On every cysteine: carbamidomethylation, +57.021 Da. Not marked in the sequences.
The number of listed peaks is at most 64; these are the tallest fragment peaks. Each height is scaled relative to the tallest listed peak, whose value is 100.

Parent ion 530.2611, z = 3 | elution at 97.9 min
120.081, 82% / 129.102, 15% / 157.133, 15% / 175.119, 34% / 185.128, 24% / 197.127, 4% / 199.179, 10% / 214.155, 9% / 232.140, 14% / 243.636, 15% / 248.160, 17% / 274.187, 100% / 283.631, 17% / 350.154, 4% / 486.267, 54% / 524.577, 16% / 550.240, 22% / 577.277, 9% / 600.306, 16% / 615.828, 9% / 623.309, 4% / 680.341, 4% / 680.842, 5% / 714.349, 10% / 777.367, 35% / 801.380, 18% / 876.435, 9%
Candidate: QLSTPGGFSNNPDVR - 90%
Modifications: none | Molecular formula: C67H105N21O24 | Monoisotopic mass: 1587.7641 Da | Precursor mass error: -1.7 ppm | Bonds covered: 6 of 14 | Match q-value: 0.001 | Protein: DUF4197 domain-containing protein (PP_1518, Q88MQ2) | Residues: 52-66 | Organism: Pseudomonas putida | Observed mass: 1587.761 Da | Stretches of unproven order: Q1-F8, P12-D13
Peak annotations: 120.081 (imm. F); 175.119 (y1); 214.155 (a2); 243.636 (y4 2+); 274.187 (y2); 486.267 (y4); 524.577 (precursor-NH3 3+); 600.306 (y5); 623.309 (b7-H2O); 714.349 (y6); 801.380 (y7)

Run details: The sample is from Pseudomonas putida KT2440. Experimental condition: strain: PaW85 (KT2440 isogenic); material: whole cells; genotype: wild type; medium: M9 glucose + casamino acids; time: mid-log phase. The digesting enzyme was trypsin. Instrument of acquisition: LTQ Orbitrap XL.